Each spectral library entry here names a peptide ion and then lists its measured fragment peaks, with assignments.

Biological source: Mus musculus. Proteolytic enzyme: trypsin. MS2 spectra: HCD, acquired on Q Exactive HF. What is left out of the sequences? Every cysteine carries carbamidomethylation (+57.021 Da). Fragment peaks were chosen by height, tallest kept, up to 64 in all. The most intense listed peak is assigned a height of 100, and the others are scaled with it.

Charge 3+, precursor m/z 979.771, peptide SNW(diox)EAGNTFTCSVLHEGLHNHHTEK
* m/z = 202.0502; int = 10
* m/z = 202.0828; int = 33; label = b2
* m/z = 204.0871; int = 12
* m/z = 215.7705; int = 7
* m/z = 219.1087; int = 13
* m/z = 348.1187; int = 18; label = internal-W(diox)E
* m/z = 366.1386; int = 8
* m/z = 377.2025; int = 9; label = y3
* m/z = 403.1244; int = 11; label = b3-NH3
* m/z = 419.1559; int = 9; label = internal-W(diox)EA
* m/z = 420.1515; int = 41; label = b3
* m/z = 504.1712; int = 7
* m/z = 514.2612; int = 20; label = y4
* m/z = 521.1987; int = 10; label = a4
* m/z = 532.1693; int = 10; label = b4-NH3
* m/z = 549.1952; int = 23; label = b4
* m/z = 620.2307; int = 9; label = b5
* m/z = 651.3179; int = 9; label = y5
* m/z = 669.8143; int = 9; label = y11++
* m/z = 726.3624; int = 7; label = y12++
* m/z = 765.3596; int = 10; label = y6
* m/z = 814.9075; int = 7
* m/z = 864.7773; int = 10
* m/z = 899.4302; int = 9; label = y15++
* m/z = 902.4174; int = 12; label = y7
* m/z = 949.9487; int = 23; label = y16++
* m/z = 962.4123; int = 7
* m/z = 974.4379; int = 7
* m/z = 1015.4742; int = 7
* m/z = 1023.4872; int = 23; label = y17++
* m/z = 1024.4781; int = 12
* m/z = 1025.5431; int = 8
* m/z = 1064.9950; int = 7; label = y18-H2O++
* m/z = 1065.4929; int = 12; label = y18-NH3++
* m/z = 1072.5266; int = 21; label = y9
* m/z = 1074.0111; int = 30; label = y18++
* m/z = 1075.4915; int = 11
* m/z = 1087.4730; int = 7
* m/z = 1122.5206; int = 16; label = y19-NH3++
* m/z = 1123.0033; int = 11
* m/z = 1131.0344; int = 15; label = y19++
* m/z = 1131.5232; int = 27
* m/z = 1142.5255; int = 7
* m/z = 1150.5470; int = 17; label = y20-H2O++
* m/z = 1151.0350; int = 34; label = y20-NH3++
* m/z = 1152.5159; int = 7
* m/z = 1159.5527; int = 72; label = y20++
* m/z = 1160.0399; int = 100
* m/z = 1178.0120; int = 8
* m/z = 1186.0428; int = 11; label = y21-H2O++
* m/z = 1186.5549; int = 28; label = y21-NH3++
* m/z = 1187.0415; int = 27
* m/z = 1195.0695; int = 52; label = y21++
* m/z = 1201.5627; int = 16; label = y10
* m/z = 1250.5645; int = 9; label = y22-H2O++
* m/z = 1259.5819; int = 20; label = y22++
* m/z = 1338.6348; int = 19; label = y11
* m/z = 1351.5980; int = 7
* m/z = 1352.5739; int = 8
* m/z = 1360.0955; int = 9; label = y23-NH3++
* m/z = 1368.5829; int = 10
* m/z = 1369.1066; int = 10
* m/z = 1451.6980; int = 7; label = y12
* m/z = 1452.7015; int = 9; label = y12 M+1
How sure: 0.90